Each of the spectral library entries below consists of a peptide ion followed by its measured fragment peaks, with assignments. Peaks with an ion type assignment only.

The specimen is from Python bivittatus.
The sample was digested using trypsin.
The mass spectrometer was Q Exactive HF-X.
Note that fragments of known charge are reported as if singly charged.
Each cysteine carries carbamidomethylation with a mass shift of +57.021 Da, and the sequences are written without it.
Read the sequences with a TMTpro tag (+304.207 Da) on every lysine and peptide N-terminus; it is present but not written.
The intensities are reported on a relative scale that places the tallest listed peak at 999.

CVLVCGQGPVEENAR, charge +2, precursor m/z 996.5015
pk 175.119 301 y1
pk 305.214 368 tag ion
pk 360.199 276 y3
pk 437.251 193 a1
pk 465.245 799 b1
pk 489.242 355 y4
pk 536.319 262 a2
pk 564.314 744 b2
pk 618.285 137 y5
pk 677.398 953 b3
pk 776.466 827 b4
pk 814.406 190 y7
pk 871.427 458 y8
pk 1056.507 516 y10
pk 1121.576 299 b7
pk 1178.599 285 b8
pk 1216.538 999 y11
pk 1315.606 686 y12
pk 1428.691 821 y13
pk 1527.759 446 y14
Confidence in the match: 99%